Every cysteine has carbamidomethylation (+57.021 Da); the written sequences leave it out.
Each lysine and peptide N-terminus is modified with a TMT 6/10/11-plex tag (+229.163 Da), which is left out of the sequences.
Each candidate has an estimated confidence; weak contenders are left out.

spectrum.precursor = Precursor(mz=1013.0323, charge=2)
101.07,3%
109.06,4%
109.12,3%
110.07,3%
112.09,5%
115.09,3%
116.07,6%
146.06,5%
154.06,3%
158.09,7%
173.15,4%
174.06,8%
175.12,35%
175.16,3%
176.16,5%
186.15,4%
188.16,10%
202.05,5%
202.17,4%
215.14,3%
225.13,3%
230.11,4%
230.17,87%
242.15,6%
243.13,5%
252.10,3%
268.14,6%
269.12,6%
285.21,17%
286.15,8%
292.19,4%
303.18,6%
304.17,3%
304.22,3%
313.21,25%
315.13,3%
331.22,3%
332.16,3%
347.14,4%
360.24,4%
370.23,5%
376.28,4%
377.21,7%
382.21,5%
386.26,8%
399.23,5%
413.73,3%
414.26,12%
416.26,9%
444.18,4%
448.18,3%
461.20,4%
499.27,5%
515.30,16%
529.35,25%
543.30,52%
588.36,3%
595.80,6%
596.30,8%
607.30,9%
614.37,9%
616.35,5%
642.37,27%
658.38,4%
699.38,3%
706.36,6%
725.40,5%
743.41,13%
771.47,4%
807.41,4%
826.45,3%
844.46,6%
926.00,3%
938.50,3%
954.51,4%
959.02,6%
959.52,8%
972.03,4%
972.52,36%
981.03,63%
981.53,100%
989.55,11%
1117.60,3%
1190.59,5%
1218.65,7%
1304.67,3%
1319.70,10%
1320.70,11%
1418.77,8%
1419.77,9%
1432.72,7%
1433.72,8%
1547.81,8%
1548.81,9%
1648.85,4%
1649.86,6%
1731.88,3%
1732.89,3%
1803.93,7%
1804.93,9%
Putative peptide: M[Oxidation]TEVTTQW[Dioxidation]LEILQR
Match confidence: 90%
Elemental formula: C85[13C]4H146N21[15N]O29S
Calculated mass: 2024.0451 Da
Measured neutral mass: 2024.050 Da
Residues the ladder does not order: none
Assignments:
m/z 101.07: immonium Q
m/z 112.09: immonium R-NH3
m/z 158.09: y1-NH3
m/z 175.12: y1
m/z 230.17: intact tag
m/z 286.15: y2-NH3
m/z 303.18: y2
m/z 377.21: b1
m/z 399.23: y3-NH3
m/z 414.26: b2-CH4SO
m/z 416.26: y3
m/z 448.18: int TQW[Dioxidation]
m/z 461.20: int W[Dioxidation]LE
m/z 529.35: y4
m/z 543.30: b3-CH4SO
m/z 607.30: b3
m/z 642.37: b4-CH4SO
m/z 658.38: y5
m/z 706.36: b4
m/z 743.41: b5-CH4SO
m/z 771.47: y6
m/z 807.41: b5
m/z 844.46: b6-CH4SO
m/z 972.52: y7-NH3
m/z 981.03: p-CH4SO²⁺
m/z 981.53: p-CH4SO²⁺ M+1
m/z 989.55: y7
m/z 1117.60: y8
m/z 1190.59: b8-CH4SO
m/z 1218.65: y9
m/z 1319.70: y10
m/z 1320.70: y10 M+1
m/z 1418.77: y11
m/z 1419.77: y11 M+1
m/z 1432.72: b10-CH4SO
m/z 1433.72: b10-CH4SO M+1
m/z 1547.81: y12
m/z 1548.81: y12 M+1
m/z 1648.85: y13
m/z 1649.86: y13 M+1

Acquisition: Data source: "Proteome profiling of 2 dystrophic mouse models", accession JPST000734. The specimen is from Mus musculus. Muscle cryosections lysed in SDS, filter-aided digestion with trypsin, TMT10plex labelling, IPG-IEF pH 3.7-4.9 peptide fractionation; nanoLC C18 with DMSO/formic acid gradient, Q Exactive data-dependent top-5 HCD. Experimental condition: strain: C57BL/6 background; material: tibialis anterior muscle; health: mixed: healthy and Duchenne muscular dystrophy models; multiplexed genotypes: wild type, mdx, mdx52 (3 mice each); fraction: IEF fraction 47. Protease for the digest: trypsin. The instrument was Q Exactive, and the fragmentation method was HCD.